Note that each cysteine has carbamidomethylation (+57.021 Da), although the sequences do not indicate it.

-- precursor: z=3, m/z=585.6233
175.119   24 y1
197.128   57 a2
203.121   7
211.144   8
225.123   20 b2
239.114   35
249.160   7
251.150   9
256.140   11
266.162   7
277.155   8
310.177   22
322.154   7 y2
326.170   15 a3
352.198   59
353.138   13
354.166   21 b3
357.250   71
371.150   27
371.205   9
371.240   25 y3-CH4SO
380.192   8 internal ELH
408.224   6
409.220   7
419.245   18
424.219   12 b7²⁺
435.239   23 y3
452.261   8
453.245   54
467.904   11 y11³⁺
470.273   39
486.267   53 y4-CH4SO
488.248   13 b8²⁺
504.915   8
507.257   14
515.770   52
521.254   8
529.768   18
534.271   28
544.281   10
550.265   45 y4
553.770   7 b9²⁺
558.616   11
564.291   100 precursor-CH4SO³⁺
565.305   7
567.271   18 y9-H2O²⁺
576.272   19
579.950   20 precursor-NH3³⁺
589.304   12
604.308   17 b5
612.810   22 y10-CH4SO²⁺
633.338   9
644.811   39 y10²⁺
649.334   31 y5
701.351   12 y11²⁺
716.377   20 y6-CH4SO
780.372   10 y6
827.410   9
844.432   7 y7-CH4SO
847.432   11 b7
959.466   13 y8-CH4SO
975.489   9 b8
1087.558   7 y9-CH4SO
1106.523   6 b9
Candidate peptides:
1. [Gln->pyro-Glu]-QLELHKDQMVDIM[Oxidation]R (near certain, 99%)
Mods: cyclisation to pyroglutamate on the N-terminus and oxidation on M13 | Elemental formula: C74H123N21O24S2 | Calculated monoisotopic mass: 1753.8491 Da | Intensity explained: 52% | Cleavages seen: 11 of 13 | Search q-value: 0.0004 | Protein: Serine-protein kinase ATM (ATM, Q13315) | Residues: 1620-1633

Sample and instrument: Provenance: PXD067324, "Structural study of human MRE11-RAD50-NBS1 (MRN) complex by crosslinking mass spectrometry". The sample was obtained from Homo sapiens. The sample: material: purified recombinant MRN complex with ATM and DNA; strain: Expi293F (expression host); treatment: BS3 crosslinking with 80 bp dsDNA, ATP and ATM; extract: in-gel trypsin digest. Enzyme used for proteolysis: trypsin. The instrument in this experiment was Orbitrap Exploris 480. The peak lists were processed by MaxQuant, which moves fragments of known charge to their 1+ m/z.